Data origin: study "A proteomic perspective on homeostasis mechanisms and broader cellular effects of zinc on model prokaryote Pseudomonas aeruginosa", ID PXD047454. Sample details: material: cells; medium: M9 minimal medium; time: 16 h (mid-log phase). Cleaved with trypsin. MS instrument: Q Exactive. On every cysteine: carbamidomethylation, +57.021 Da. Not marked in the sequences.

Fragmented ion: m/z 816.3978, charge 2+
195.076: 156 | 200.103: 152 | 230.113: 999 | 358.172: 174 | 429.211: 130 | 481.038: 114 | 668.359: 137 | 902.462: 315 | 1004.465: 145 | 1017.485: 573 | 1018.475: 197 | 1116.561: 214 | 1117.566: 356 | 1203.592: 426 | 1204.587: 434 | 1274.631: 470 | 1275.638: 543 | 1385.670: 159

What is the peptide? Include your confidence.
TQQASVDFSSTSFVK (prob. 99%)

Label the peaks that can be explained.
668.359 is y6, 902.462 is y8, 1017.485 is y9, 1116.561 is y10, 1203.592 is y11, 1274.631 is y12, 230.113 is b2, 358.172 is b3, 429.211 is b4, 1385.670 is y13-NH3, 200.103 is int. QA, 1204.587 is y11 iso1, 1275.638 is y12 iso1

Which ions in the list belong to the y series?
y6, y8, y9, y10, y11 and y12.

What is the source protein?
UDP-3-O-acyl-N-acetylglucosamine deacetylase (lpxC, P47205), residues 169 to 183.

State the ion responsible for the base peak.
For m/z 230.113, the assignment is b2: the first 2 residues (TQ), charge 1+.

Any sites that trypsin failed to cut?
Zero missed sites.